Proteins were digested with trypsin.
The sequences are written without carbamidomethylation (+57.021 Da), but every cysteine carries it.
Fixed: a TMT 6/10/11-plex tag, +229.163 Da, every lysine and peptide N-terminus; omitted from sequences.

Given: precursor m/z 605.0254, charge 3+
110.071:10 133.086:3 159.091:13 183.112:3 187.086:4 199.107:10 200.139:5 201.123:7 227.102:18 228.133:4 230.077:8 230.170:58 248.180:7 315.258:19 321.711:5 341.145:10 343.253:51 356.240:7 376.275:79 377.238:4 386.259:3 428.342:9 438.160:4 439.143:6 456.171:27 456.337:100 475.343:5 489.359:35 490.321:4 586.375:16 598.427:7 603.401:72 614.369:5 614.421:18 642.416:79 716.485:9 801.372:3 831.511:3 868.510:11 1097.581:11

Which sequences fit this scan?
- IIWPENDINLK, probability 99%

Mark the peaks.
159.091  imm. W
199.107  internal PE-CO
200.139  internal IN-CO
227.102  internal PE
228.133  internal IN
230.077  internal ND
230.170  intact tag
315.258  a1
341.145  internal PEN
343.253  b1
376.275  y1
428.342  a2
456.171  internal PEND
456.337  b2
489.359  y2
586.375  y3-NH3
603.401  y3
614.421  a3
642.416  b3
716.485  y4
831.511  y5
868.510  b5
1097.581  b7